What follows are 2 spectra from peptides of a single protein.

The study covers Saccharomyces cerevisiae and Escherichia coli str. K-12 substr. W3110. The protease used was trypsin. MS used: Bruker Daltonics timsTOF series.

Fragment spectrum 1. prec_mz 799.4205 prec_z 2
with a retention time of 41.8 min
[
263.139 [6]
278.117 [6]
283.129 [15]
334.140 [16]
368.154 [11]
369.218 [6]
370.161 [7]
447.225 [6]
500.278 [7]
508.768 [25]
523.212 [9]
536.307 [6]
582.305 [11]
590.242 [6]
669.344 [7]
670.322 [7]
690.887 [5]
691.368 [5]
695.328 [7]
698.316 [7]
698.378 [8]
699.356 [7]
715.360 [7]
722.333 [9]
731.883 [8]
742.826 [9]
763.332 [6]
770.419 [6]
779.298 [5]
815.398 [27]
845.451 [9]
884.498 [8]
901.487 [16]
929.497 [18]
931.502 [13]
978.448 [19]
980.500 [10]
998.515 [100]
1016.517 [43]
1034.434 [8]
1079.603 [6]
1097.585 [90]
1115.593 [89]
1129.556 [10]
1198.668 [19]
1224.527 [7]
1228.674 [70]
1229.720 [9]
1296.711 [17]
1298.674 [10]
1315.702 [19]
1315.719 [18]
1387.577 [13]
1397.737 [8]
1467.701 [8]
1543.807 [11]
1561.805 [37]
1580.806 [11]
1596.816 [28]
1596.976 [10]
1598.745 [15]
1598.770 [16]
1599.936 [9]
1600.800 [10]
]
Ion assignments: 283.129 y2 +TY, 370.161 y3 +S, 582.305 y5 +VI, 669.344 y6 +S, 998.515 y9 +DTI, 715.360 b7, 929.497 b9 +TI, 1016.517 b10 +S, 508.768 b10²⁺, 1115.593 b11 +V, 1228.674 b12 +I, 1315.719 b13 +S, 980.500 y9-H2O, 1097.585 b11-H2O, 1298.674 b13-NH3
Possible sequences:
* KGETLADTISVISTY (confident, 99%)

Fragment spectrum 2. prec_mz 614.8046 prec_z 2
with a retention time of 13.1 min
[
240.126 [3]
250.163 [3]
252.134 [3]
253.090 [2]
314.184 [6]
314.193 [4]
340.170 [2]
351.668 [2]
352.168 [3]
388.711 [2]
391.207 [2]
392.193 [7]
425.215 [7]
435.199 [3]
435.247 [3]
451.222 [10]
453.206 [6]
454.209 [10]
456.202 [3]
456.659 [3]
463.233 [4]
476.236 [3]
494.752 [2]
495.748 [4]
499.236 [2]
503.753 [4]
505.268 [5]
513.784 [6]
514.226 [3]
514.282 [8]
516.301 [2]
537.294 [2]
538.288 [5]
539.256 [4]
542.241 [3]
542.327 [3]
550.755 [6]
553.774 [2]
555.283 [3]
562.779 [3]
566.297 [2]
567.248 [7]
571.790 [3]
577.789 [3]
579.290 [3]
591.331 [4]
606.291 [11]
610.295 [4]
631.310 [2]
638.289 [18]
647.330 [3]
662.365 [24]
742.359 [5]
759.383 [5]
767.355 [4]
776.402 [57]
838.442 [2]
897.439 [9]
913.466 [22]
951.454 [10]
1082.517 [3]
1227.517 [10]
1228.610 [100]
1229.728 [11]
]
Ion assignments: 392.193 y3 +NMK, 463.233 y4 +A, 591.331 y5 +K, 662.365 y6 +A, 776.402 y7 +N, 388.711 y7²⁺, 913.466 y8 +H, 513.784 y9²⁺ +L, 453.206 b4, 567.248 b5 +N, 638.289 b6 +A, 951.454 b9 +KAN, 476.236 b9²⁺, 1082.517 b10 +M, 759.383 y7-NH3, 505.268 y9-NH3²⁺, 562.779 y10-NH3²⁺, 435.199 b4-H2O, 425.215 a4, 539.256 a5, 610.295 a6, 606.291 p-NH3²⁺, 1228.610 p, 314.184 int NAK
Possible sequences:
* SDLHNAKANMK (confident, 99%)

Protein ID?
Aspartate carbamoyltransferase catalytic subunit (pyrB, P0A788, Escherichia coli).

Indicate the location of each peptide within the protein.
KGETLADTISVISTY (85-99), SDLHNAKANMK (253-263).

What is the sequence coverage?
Residues covered: 26; residues in the protein: 311; coverage: 8%.